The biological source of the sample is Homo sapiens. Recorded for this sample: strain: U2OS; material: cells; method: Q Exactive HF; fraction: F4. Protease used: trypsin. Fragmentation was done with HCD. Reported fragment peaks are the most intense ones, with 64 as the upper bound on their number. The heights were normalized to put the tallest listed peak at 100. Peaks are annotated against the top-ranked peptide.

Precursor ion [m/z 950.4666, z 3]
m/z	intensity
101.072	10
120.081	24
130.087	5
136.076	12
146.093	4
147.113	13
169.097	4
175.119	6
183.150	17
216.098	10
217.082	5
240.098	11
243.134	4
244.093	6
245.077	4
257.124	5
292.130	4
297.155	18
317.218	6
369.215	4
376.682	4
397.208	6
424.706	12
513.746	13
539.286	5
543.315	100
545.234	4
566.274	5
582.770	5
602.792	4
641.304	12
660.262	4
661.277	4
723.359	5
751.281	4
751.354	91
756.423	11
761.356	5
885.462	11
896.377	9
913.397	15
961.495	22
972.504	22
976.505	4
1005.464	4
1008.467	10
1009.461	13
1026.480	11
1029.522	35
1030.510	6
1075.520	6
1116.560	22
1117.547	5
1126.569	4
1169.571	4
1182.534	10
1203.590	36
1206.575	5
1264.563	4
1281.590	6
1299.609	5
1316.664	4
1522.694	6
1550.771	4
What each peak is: 543.315 is y5, 1203.590 is y12, 1029.522 is y10, 120.081 is F immonium, 972.504 is y9, 1116.560 is y11, 913.397 is b9, 147.113 is y1, 1009.461 is b10-NH3, 756.423 is y7, 1026.480 is b10, 885.462 is y8, 216.098 is b2, 1182.534 is b12-H2O, 1008.467 is b10-H2O, 896.377 is b9-NH3, 397.208 is internal PEGI, 244.093 is internal EN, 1281.590 is b13-H2O, 317.218 is y3, 217.082 is internal SE, 130.087 is y1-NH3, 1299.609 is b13, 660.262 is b6, 1550.771 is y15, 545.234 is b5, 1316.664 is y13
Suggested sequence: TNNTNDGPVISSVFSLSSGSENVPEGIK
Conf.: almost certain, 99%
Chemical formula: C120H193N33O47; Bond coverage: 16 of 27; Protein match: Zinc finger protein 518B (ZNF518B, Q9C0D4); Location: 624-651; Taxon: Homo sapiens; Measured neutral mass: 2848.378 Da; Order taken from the database: T1-N2, N3-N5, G7-V9, S11-V13, F14-S15, N22-V23, P24-E25, G26-I27